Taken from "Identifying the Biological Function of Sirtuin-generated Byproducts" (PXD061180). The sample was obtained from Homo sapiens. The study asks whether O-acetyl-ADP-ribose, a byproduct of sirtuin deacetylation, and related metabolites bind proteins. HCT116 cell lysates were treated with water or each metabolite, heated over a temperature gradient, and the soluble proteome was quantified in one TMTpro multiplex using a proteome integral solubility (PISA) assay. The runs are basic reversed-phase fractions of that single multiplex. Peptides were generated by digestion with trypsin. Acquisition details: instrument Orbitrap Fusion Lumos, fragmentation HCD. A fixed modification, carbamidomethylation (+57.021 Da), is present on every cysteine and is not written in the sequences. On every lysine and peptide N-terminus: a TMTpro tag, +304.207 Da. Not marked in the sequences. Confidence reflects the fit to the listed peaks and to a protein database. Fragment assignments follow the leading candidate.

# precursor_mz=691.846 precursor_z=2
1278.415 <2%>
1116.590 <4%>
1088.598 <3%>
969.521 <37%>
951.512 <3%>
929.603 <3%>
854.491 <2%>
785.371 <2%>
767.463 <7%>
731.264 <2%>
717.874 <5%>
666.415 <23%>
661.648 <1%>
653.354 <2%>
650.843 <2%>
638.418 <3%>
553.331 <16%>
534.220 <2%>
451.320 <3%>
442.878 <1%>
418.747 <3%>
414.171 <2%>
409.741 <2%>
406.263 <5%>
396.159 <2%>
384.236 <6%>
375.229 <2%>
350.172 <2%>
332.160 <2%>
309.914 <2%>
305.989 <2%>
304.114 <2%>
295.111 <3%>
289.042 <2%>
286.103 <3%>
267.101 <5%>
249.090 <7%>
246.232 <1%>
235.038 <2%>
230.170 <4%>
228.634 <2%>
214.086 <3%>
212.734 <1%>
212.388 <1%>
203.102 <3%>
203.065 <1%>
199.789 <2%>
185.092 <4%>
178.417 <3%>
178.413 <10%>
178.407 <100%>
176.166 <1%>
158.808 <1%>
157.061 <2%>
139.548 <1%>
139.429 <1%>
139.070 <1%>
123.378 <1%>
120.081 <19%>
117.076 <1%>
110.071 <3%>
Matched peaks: 267.101 y2, 414.171 y3, 406.263 b1, 553.331 b2, 666.415 b3, 767.463 b4, 854.491 b5, 969.521 b6, 1116.590 b7, 203.102 y2-CH4SO, 249.090 y2-H2O, 350.172 y3-CH4SO, 396.159 y3-H2O, 951.512 b6-H2O, 638.418 a3, 1088.598 a7, 286.103 int TSD-H2O, 304.114 int TSD, 120.081 Imm-F
Candidate sequences:
* TFITSDFM(+15.99)T (very high)
Elemental formula: C56[13C]7H96N10[15N]2O20S | Share of listed intensity explained: 43% | Bond coverage: 7 of 8 | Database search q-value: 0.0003 | Protein's organism: Homo sapiens | Neutral mass: 1381.677 Da | Cleavage: one end was not made by the enzyme | Stretches of unproven order: M8-T9